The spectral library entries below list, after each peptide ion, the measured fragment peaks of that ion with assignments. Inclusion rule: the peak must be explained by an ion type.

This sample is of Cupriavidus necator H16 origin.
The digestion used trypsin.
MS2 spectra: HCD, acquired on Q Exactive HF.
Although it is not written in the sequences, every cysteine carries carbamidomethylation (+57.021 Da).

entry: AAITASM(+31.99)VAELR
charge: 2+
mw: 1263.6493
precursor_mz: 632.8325
masses: [102.055, 115.087, 143.082, 143.118, 145.097, 157.134, 159.077, 171.113, 173.092, 175.119, 185.129, 187.144, 197.129, 215.139, 256.166, 288.203, 339.203, 357.213, 410.239, 417.245, 488.282, 587.350, 750.382, 837.414, 908.451, 991.490, 1009.499, 1122.583]
heights: [91, 109, 187, 102, 87, 74, 121, 60, 103, 284, 84, 132, 97, 215, 202, 192, 120, 162, 61, 92, 188, 122, 157, 870, 670, 58, 999, 81]
annotation: ["imm. E", "a2", "b2", "int(VA-28)", "int(TA-28)", "int(AI-28)", "int(AS)", "int(VA)", "int(TA)", "y1", "int(AI)", "int(IT-28)", "int(IT-18)", "int(IT)", "b3", "y2", "b4-18", "b4", "b5-18", "y3", "y4", "y5", "y6", "y7", "y8", "y9-18", "y9", "y10"]
How sure: high, 90%

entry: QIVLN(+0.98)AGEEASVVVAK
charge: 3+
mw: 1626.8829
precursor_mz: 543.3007
masses: [129.102, 130.086, 141.066, 147.113, 159.077, 187.071, 201.124, 214.155, 218.150, 241.082, 242.150, 259.093, 286.176, 317.218, 323.208, 324.192, 341.218, 357.214, 416.286, 436.292, 454.302, 515.355, 551.319, 569.328, 602.387, 622.356, 640.366, 673.424, 679.379, 697.391, 784.457, 802.467, 826.433, 931.508, 988.533]
heights: [179, 168, 135, 318, 320, 673, 123, 263, 485, 134, 295, 144, 178, 501, 167, 190, 343, 179, 532, 105, 166, 283, 118, 164, 999, 195, 145, 878, 145, 123, 142, 694, 149, 109, 110]
annotation: ["y1-18", "y1-17", "int(AS-18)", "y1", "int(AS)", "int(N(+0.98)A)", "y2-17", "a2", "y2", "int(EE-18)", "b2", "int(EE)", "int(SVV)", "y3", "b3-18", "b3-17", "b3", "int(ASVV)", "y4", "b4-18", "b4", "y5", "b5-18", "b5", "y6", "b6-18", "b6", "y7", "b7-18", "b7", "y8-18", "y8", "b8", "y9", "y10"]
How sure: high, 95%

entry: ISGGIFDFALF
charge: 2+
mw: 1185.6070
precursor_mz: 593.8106
masses: [86.097, 120.081, 166.086, 201.124, 279.170, 287.171, 315.166, 334.139, 376.188, 410.171, 428.251, 447.225, 481.208, 575.319, 690.344, 837.413, 908.454]
heights: [999, 785, 562, 42, 173, 67, 86, 76, 28, 49, 36, 37, 33, 30, 99, 33, 48]
annotation: ["imm. L/I", "imm. F", "y1", "b2", "y2", "a4", "b4", "int(DFA)", "int(IFD)", "int(FDF)", "b5", "int(DFAL)", "int(FDFA)", "b6", "b7", "b8", "b9"]
How sure: very high, 99%